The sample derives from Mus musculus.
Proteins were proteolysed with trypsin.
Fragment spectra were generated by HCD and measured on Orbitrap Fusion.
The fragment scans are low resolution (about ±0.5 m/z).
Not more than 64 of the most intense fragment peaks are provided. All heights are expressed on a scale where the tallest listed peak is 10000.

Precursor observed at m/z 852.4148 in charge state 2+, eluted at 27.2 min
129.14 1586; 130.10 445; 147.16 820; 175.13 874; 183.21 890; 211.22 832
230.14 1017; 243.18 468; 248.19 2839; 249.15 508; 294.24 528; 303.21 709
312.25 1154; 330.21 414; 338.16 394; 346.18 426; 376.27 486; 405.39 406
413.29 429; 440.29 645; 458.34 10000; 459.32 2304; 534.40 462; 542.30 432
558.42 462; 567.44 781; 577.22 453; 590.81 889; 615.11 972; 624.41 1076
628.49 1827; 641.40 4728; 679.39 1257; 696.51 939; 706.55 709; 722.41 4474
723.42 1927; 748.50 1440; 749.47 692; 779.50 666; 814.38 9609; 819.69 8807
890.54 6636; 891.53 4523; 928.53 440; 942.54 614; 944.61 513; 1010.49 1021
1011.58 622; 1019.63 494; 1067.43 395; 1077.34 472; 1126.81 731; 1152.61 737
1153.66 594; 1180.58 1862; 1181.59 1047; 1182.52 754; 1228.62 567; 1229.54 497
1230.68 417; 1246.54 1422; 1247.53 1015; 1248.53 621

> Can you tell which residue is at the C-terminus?
Lysine, symbol K.

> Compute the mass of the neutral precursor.
It comes to 1702.815 Da, via (m/z − 1.00728) × 2.

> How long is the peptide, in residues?
Peptide length = 15 residues.

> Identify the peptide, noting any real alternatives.
AANREHC(+31.99)FDGIPITK (0.90)

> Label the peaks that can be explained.
147.16 -> y(1), 248.19 -> y(2), 458.34 -> y(4), 628.49 -> y(6), 890.54 -> y(8), 413.29 -> b(4), 542.30 -> b(5), 679.39 -> b(6), 814.38 -> b(7), 1246.54 -> b(11), 129.14 -> y(1)-H2O, 230.14 -> y(2)-H2O, 440.29 -> y(4)-H2O, 1228.62 -> b(11)-H2O, 459.32 -> y(4) M+1, 891.53 -> y(8) M+1, 1247.53 -> b(11) M+1

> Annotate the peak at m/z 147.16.
The signal at m/z 147.16 corresponds to y(1), namely the last residue (K), charge 1+.

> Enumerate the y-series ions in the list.
y1, y2, y4, y6 and y8.